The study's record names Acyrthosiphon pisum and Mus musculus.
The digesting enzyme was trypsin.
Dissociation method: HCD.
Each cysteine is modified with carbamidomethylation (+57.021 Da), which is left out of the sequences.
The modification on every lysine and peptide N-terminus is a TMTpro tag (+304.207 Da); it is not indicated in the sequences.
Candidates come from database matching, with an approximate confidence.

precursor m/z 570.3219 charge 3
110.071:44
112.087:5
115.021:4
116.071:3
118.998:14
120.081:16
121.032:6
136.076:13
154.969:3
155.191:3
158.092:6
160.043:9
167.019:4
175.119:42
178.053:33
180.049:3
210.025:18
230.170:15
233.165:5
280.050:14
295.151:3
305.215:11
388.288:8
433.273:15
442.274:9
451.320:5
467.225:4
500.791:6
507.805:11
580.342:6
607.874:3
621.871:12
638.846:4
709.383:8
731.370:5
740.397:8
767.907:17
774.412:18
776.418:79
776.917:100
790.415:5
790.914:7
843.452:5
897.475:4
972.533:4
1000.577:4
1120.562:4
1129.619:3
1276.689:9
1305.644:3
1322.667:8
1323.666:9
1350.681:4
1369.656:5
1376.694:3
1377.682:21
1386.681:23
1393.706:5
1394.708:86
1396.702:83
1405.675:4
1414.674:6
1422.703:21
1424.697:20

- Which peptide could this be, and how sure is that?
  - QFETKYER [99%]

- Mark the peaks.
  175.119 = y1, 120.081 = immonium F, 433.273 = b1, 136.076 = immonium Y, 621.871 = b5(2+), 305.215 = whole tag, 1276.689 = y7, 709.383 = b3, 580.342 = b2, 158.092 = y1-NH3, 500.791 = y5(2+), 112.087 = immonium R-NH3, 467.225 = y3, 1000.577 = y5, 638.846 = y7(2+), 1129.619 = y6

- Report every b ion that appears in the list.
  b1, b2, b3 and b5.

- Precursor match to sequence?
  By calculation the m/z is 570.3220, which means an error of -0.1 ppm.

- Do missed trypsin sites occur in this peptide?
  Missed sites: 1, after K5.